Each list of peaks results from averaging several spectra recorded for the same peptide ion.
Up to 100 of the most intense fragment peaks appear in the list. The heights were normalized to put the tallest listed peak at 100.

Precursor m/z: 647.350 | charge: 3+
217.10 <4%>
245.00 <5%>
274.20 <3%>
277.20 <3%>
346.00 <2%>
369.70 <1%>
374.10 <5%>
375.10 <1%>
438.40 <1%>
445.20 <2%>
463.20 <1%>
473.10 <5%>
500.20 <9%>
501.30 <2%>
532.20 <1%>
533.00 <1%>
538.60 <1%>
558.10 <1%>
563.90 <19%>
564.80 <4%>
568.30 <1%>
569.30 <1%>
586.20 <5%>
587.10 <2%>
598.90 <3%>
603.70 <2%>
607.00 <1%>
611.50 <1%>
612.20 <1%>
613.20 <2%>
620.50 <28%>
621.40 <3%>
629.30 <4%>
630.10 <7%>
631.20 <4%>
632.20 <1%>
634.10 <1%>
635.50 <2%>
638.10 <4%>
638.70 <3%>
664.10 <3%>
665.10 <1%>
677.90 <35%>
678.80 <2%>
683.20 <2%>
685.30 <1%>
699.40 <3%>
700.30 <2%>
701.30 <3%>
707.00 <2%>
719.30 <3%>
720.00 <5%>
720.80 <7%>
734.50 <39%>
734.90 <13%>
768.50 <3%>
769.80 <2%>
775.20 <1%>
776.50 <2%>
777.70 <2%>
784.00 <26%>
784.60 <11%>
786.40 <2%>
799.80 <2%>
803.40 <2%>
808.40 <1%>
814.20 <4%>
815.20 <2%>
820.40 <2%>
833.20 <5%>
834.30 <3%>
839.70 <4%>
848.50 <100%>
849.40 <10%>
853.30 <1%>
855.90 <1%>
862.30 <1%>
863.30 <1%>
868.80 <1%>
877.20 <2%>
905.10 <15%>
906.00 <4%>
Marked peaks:
m/z 274.20: y2
m/z 500.20: y4
m/z 613.20: y5
m/z 563.90: y9^2+
m/z 620.50: y10^2+
m/z 677.90: y11^2+
m/z 734.50: y12^2+
m/z 784.00: y13^2+
m/z 848.50: y14^2+
m/z 905.10: y15^2+
m/z 245.00: b2
m/z 374.10: b3
m/z 473.10: b4
m/z 586.20: b5
m/z 701.30: b6
m/z 598.90: b10^2+
m/z 720.80: b12^2+
m/z 217.10: a2
m/z 346.00: a3
m/z 375.10: b3 isotope
m/z 501.30: y4 isotope
m/z 587.10: b5 isotope
Leading candidate: MLEVLDIPREMLPEVR
Confidence: 0.99
Modified residues: none; Chemical formula: C85H146N22O25S2; Backbone bonds with an ion: 11 of 15; From protein: Glycerol kinase (glpK, P0A6F3); Species: Escherichia coli; Order taken from the database: P8-E10, P13-E14, V15-R16

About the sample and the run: Organism: Escherichia coli. MS/MS fragmentation: CID. Fragment m/z values are accurate only to about 0.5.